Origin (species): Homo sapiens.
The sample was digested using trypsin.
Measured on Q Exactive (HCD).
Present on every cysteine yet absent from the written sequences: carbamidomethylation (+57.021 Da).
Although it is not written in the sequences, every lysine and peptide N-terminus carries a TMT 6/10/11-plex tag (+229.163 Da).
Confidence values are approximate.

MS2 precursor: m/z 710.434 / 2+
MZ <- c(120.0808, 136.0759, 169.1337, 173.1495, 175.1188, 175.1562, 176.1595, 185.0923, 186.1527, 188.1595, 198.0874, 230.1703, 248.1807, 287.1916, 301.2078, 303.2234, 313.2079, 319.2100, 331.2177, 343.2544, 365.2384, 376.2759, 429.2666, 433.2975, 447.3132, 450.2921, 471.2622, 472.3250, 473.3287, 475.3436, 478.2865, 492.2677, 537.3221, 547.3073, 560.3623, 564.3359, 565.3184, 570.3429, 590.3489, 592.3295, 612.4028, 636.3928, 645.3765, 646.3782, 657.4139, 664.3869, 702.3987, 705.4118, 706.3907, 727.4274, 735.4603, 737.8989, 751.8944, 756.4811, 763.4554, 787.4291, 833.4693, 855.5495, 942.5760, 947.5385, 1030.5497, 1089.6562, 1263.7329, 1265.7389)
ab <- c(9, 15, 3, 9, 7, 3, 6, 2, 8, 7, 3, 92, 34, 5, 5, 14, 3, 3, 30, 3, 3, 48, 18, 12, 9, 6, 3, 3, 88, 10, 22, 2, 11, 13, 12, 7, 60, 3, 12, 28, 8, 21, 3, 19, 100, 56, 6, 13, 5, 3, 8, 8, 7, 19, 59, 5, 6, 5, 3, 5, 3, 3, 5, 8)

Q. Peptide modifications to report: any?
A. Negative.

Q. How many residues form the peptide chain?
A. It has 9 residues.

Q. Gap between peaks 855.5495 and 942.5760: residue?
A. The observed gap, 87.0265, agrees with the residue mass of serine (S), 87.0320.

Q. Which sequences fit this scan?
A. TFSVVPSPK
Match confidence: 99%
Alternative assignments: none found

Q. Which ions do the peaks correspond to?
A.
376.2759	y1
473.3287	y2
560.3623	y3
657.4139	y4
756.4811	y5
855.5495	y6
942.5760	y7
1089.6562	y8
331.2177	b1
478.2865	b2
565.3184	b3
664.3869	b4
763.4554	b5
947.5385	b7
547.3073	b3-H2O
646.3782	b4-H2O
303.2234	a1
450.2921	a2
537.3221	a3
636.3928	a4
735.4603	a5
185.0923	PS internal
120.0808	Imm-F
230.1703	whole tag

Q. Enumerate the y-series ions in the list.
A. y1, y2, y3, y4, y5, y6, y7 and y8.

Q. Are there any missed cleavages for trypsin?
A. Missed cleavages: none.